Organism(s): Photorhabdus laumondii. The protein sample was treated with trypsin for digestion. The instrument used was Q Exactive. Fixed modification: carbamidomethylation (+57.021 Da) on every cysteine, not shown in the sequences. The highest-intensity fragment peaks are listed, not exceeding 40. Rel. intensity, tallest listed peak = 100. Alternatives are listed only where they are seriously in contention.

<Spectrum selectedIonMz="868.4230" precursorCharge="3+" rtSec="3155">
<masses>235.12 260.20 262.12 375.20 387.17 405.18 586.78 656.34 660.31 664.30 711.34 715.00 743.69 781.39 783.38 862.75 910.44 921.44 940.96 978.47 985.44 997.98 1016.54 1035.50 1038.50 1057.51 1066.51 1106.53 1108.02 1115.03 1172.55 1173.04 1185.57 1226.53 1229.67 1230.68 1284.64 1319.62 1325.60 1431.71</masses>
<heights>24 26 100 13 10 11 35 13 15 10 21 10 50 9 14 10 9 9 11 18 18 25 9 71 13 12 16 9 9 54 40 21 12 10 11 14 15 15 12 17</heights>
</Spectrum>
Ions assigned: 260.20 y2; 978.47 y10; 1035.50 y11; 1172.55 y12; 586.78 y12++; 1319.62 y13; 660.31 y13++; 783.38 y15++; 940.96 y18++; 997.98 y19++; 1066.51 y20++; 1115.03 y21++; 743.69 y21+++; 781.39 y22+++; 262.12 b2; 375.20 b3; 1038.50 b9; 1185.57 b10; 1284.64 b11; 1431.71 b12; 1108.02 b21++; 1057.51 y20-H2O++; 1106.53 y21-NH3++; 862.75 precursor-NH3+++; 235.12 internal-PH; 664.30 internal-PHNSLD
Putative IDs:
1. FNLPHNSLDFVFHGGSGSTAEEIK: 99%
Mods: none | Chemical formula: C117H171N31O37 | Theoretical neutral mass: 2602.2452 Da | Backbone bonds with an ion: 13 of 23 | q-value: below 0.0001 | From protein: Fructose-bisphosphate aldolase (fbaA, A0A6L9JJG4) | Position in protein: 252-275 | Taxon: Photorhabdus laumondii | Stretches of unproven order: F1-N2, S7-D9, G15-E21, I23-K24